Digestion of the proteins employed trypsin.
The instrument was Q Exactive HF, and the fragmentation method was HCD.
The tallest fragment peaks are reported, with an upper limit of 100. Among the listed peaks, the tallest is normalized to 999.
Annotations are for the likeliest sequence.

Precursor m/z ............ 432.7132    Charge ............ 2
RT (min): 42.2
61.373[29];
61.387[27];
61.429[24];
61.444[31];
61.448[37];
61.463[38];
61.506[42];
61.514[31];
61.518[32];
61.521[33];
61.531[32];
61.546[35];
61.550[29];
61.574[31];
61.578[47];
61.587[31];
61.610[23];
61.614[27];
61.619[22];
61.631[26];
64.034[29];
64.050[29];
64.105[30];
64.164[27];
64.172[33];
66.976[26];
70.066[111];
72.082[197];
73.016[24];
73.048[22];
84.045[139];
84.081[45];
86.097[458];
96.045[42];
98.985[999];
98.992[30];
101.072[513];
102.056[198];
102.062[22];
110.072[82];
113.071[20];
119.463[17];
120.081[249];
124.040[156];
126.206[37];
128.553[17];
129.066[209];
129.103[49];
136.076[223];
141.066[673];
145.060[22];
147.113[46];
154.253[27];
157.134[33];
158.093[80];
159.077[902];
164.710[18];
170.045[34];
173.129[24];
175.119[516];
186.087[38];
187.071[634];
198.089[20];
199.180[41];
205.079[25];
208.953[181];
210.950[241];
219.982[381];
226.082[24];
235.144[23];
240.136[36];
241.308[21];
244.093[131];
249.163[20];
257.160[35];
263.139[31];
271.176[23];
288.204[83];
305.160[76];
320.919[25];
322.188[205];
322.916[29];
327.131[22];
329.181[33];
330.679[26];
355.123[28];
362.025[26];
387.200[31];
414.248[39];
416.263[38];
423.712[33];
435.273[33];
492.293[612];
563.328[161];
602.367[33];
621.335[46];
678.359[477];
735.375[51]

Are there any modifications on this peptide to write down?
None to report.

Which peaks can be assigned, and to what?
175.119 → y1 +R
322.188 → y2 +F
435.273 → y3 +L
492.293 → y4 +G
621.335 → y5 +E
678.359 → y6 +G
187.071 → b2 +GE
244.093 → b3 +G
158.093 → y1-NH3
305.160 → y2-NH3
330.679 → y6-H2O^2
226.082 → b3-H2O
355.123 → b4-H2O
159.077 → a2
423.712 → precursor-H2O^2
84.045 → imm E-H2O
86.097 → imm L/I
102.056 → imm E
120.081 → imm F

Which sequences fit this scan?
GEGEGLFR (confidence 0.99)

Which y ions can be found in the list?
y1, y2, y3, y4, y5 and y6.

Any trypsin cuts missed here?
There are none.

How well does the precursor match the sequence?
m/z calculated: 432.7141. Resulting error: -2.2 ppm.

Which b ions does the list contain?
b2 and b3.